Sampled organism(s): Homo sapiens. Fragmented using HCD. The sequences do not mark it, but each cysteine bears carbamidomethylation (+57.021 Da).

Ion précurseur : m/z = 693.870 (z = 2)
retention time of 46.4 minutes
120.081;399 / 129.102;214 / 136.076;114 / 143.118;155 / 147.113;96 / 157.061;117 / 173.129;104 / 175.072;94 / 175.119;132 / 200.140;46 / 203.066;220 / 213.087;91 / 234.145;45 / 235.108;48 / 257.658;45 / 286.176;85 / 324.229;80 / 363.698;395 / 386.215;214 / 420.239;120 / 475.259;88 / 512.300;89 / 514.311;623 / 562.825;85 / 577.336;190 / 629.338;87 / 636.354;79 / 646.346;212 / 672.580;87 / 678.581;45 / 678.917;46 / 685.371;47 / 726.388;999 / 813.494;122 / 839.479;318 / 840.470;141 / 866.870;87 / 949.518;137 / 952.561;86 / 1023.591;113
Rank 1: DFTAILPDKPNR
Probability: 99%
Next best: none found
Modifications: none; Explained intensity: 62%; Source protein: Regulator of G-protein signaling 8 (RGS8, P57771); Protein positions: 29-40; Precursor neutral mass: 1385.725 Da; Order not fixed by the main ion series: P10-N11
Fragment matches:
120.081;399 "imm(F)" / 129.102;214 "?" / 136.076;114 "?" / 143.118;155 "?" / 147.113;96 "?" / 157.061;117 "?" / 173.129;104 "?" / 175.072;94 "?" / 175.119;132 "y1" / 200.140;46 "?" / 203.066;220 "?" / 213.087;91 "internal-PD" / 234.145;45 "?" / 235.108;48 "a2" / 257.658;45 "?" / 286.176;85 "internal-TAI" / 324.229;80 "internal-ILP" / 363.698;395 "y6++" / 386.215;214 "y3" / 420.239;120 "y7++" / 475.259;88 "?" / 512.300;89 "y9++" / 514.311;623 "y4" / 562.825;85 "y10++" / 577.336;190 "?" / 629.338;87 "y5" / 636.354;79 "y11++" / 646.346;212 "?" / 672.580;87 "?" / 678.581;45 "?" / 678.917;46 "?" / 685.371;47 "?" / 726.388;999 "y6" / 813.494;122 "?" / 839.479;318 "y7" / 840.470;141 "?" / 866.870;87 "?" / 949.518;137 "?" / 952.561;86 "y8" / 1023.591;113 "y9"